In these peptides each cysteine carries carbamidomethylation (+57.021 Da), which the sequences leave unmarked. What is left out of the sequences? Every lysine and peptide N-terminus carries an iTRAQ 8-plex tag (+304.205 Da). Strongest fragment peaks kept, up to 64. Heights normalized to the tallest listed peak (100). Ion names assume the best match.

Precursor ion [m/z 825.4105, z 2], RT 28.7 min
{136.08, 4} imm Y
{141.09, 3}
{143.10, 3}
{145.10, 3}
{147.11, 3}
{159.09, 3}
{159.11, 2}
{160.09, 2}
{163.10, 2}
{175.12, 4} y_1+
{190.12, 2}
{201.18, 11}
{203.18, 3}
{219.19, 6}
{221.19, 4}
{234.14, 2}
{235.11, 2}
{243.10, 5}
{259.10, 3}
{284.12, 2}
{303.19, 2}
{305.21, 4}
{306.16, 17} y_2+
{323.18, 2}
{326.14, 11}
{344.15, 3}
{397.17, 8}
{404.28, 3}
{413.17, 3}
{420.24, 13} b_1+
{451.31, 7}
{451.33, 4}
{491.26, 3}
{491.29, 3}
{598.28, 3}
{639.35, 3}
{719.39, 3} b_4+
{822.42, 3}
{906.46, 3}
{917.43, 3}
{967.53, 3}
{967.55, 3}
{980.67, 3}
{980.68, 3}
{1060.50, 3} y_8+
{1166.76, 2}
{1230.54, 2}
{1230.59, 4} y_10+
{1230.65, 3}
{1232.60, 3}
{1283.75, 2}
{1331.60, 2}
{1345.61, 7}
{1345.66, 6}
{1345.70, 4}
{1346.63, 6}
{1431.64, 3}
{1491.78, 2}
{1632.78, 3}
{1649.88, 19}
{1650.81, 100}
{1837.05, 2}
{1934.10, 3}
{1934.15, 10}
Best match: N(+0.98)AVEAYVYEMR, probability 45%
Neutral mass: 1648.806 Da

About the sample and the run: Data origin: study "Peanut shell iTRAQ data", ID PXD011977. The sample was obtained from Arachis hypogaea. Experimental condition: run type: fraction series; material: shell; extract: high-pH reversed-phase peptide fraction; itraq channels: mixed treatment conditions. Digestion protease: trypsin. The measurements were made on TripleTOF 5600.